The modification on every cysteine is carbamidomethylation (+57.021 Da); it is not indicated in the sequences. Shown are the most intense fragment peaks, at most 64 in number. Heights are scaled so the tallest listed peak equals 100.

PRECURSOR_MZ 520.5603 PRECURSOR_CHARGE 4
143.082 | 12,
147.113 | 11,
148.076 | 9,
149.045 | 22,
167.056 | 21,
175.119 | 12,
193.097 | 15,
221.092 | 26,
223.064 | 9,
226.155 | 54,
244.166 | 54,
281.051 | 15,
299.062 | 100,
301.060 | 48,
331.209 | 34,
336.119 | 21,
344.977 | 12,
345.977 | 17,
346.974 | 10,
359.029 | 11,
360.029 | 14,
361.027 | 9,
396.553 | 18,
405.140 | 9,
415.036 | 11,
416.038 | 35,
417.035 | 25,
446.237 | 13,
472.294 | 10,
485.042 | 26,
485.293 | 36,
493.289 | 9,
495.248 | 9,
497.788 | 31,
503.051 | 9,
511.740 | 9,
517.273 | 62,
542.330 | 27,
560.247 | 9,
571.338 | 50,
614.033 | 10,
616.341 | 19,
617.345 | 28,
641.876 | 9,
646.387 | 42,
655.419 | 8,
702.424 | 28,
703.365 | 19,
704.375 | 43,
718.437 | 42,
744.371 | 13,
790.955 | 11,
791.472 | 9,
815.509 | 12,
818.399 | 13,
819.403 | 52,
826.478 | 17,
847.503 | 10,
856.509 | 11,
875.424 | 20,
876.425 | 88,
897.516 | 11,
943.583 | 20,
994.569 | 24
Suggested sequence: AAPKPRPAAPKPAGNIANLPK
Reliability: near certain, 99%
Modified residues: none
Chemical formula: C94H159N29O24
Calculated mass: 2078.2113 Da
Share of listed intensity explained: 32%
Backbone bonds with an ion: 11 of 20
Precursor neutral mass: 2078.212 Da
Residues whose order the peaks leave open: P5-P7, A8-K11, G14-N15, A17-L19
Peak annotations:
143.082 b2+
147.113 y1+
226.155 y2-H2O+
244.166 y2+
485.042 y19++++
485.293 y19++++ iso1
493.289 int(PRPAA)
497.788 y10++
542.330 y5+
571.338 y17+++
614.033 y18+++
646.387 y19+++
655.419 y6+
718.437 b7+
826.478 y8+
856.509 y17++
897.516 y9+
994.569 y10+

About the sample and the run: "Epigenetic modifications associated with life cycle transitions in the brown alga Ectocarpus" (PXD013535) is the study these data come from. Species of origin: Ectocarpus siliculosus. Conditions of this sample: strain: Ec32; material: histones from isolated nuclei; extract: acid-extracted histones, SDS-PAGE gel band, protease digest. Enzymatic digestion was performed using trypsin. Note that the data were acquired on Q Exactive HF-X with HCD fragmentation.